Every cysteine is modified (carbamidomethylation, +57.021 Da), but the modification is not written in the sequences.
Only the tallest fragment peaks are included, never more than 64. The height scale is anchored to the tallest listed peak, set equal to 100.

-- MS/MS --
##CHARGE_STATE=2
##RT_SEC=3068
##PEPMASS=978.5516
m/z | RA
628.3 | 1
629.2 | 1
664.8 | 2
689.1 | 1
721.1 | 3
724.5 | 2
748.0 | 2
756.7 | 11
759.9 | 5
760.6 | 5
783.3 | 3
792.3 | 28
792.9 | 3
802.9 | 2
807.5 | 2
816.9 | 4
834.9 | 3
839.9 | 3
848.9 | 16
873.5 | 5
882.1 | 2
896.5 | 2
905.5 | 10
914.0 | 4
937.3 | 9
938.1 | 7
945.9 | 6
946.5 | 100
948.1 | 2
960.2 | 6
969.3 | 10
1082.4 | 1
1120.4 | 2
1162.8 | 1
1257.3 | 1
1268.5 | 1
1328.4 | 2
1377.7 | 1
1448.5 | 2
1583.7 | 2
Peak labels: b12(2+) (664.8), b15(2+) (792.3), b16(2+) (848.9), b17(2+) or y17-H2O(2+) (905.5), y17(2+) (914.0), parent-H2O(2+) (969.3), b15 (1583.7)
Ranking:
1. EALRM[+15.9949]GAEVFHALAAILK (0.99)
Modified residues: oxidation on M5
Formula: C88H146N24O24S
Mass error: +11.4 ppm
Bonds covered: 4 of 17
Organism: Trichococcus patagoniensis
Order not fixed by the main ion series: A2-A12, L13-A15, L17-K18

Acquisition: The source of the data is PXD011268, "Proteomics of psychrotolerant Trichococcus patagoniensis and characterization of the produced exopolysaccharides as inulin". Source organism: Trichococcus patagoniensis. Sample conditions: strain: DSM 18806T; material: cells; treatment: growth at 0 °C; extract: French press lysate, in-gel tryptic digest; fraction: gel slice b. Digestion enzyme: trypsin. How were the spectra acquired? On LTQ Orbitrap, using CID. Fragment m/z values are accurate only to about 0.5.